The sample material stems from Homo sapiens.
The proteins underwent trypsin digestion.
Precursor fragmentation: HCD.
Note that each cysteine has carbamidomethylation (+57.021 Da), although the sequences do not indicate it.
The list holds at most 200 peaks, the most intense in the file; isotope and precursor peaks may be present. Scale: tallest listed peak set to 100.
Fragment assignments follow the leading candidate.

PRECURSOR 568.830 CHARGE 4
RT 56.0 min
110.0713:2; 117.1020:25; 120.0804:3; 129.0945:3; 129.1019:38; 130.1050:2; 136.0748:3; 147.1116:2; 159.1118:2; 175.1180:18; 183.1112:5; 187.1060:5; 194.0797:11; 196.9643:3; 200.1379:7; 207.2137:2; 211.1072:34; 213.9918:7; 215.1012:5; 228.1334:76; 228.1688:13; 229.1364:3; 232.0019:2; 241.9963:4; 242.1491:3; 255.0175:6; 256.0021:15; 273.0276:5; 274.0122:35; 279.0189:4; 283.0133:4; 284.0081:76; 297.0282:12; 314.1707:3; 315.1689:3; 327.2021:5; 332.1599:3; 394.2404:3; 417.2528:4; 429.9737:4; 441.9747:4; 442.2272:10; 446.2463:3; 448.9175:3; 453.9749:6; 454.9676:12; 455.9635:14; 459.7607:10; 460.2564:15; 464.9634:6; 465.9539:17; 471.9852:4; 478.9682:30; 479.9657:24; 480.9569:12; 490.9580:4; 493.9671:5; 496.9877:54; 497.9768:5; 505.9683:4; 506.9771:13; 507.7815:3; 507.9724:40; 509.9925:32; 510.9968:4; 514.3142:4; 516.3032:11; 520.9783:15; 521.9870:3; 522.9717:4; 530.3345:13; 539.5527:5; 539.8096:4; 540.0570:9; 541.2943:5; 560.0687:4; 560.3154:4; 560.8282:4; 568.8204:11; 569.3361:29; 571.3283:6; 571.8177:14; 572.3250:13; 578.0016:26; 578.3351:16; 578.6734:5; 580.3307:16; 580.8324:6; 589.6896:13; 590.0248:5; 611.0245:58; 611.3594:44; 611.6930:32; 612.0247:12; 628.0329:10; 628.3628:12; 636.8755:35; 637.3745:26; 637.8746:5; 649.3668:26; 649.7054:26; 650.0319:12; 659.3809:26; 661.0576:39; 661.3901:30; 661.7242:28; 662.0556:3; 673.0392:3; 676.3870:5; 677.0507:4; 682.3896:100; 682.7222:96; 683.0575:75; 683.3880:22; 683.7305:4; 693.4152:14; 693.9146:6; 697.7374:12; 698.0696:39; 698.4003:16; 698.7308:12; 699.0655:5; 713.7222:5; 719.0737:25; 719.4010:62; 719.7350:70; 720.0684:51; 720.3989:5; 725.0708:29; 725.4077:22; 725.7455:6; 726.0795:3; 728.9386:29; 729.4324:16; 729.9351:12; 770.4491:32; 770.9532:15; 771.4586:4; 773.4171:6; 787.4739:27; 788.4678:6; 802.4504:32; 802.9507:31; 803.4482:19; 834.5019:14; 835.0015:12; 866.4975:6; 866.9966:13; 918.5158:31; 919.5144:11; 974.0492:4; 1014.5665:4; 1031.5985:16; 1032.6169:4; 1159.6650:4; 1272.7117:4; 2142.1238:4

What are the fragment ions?
682.3896 y17^3+, 682.7222 y17^3+ iso1, 228.1334 b2, 683.0575 y17^3+ iso2, 611.0245 y15^3+, 611.3594 y15^3+ iso1, 636.8755 y10^2+, 211.1072 b2-NH3, 611.6930 y15^3+ iso2, 802.4504 y13^2+, 770.4491 y6-NH3, 918.5158 y7, 802.9507 y13^2+ iso1, 725.0708 y18^3+, 728.9386 y12^2+, 787.4739 y6, 649.7054 y16^3+ iso1, 578.0016 y14^3+, 637.3745 y10^2+ iso1, 659.3809 y5, 649.3668 y16^3+, 725.4077 y18^3+ iso1, 683.3880 y17^3+ iso3, 803.4482 y13^2+ iso2, 175.1180 y1, 578.3351 y14^3+ iso1, 580.3307 y9^2+, 1031.5985 y8, 460.2564 int(KM[+15.9949]AI), 693.4152 y11^2+, 834.5019 y14-CH4SO^2+, 571.8177 y9-NH3^2+, 530.3345 y4, 572.3250 y9-NH3^2+ iso1, 228.1688 int(VK), 866.9966 y14^2+ iso1, 612.0247 y15^3+ iso3, 835.0015 y14-CH4SO^2+ iso1, 516.3032 y8^2+, 568.8204 precursor^4+, 919.5144 y7 iso1, 442.2272 b4, 459.7607 y7^2+, 200.1379 a2, 725.7455 y18^3+ iso2, 866.4975 y14^2+, 580.8324 y9^2+ iso1, 693.9146 y11^2+ iso1, 571.3283 y9-H2O^2+, 215.1012 int(VD), 541.2943 b5, 578.6734 y14^3+ iso2, 187.1060 int(VD-CO), 327.2021 b3, 637.8746 y10^2+ iso2, 417.2528 y3, 771.4586 y6-NH3 iso1, 1014.5665 y8-NH3, 1159.6650 y9, 332.1599 int(M[+15.9949]AI), 314.1707 int(VDV), 394.2404 y6^2+, 726.0795 y18^3+ iso3, 229.1364 b2 iso1, 242.1491 int(LQ)

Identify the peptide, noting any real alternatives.
- VQVDVKM[+15.9949]AILQIMKELNKR (probable)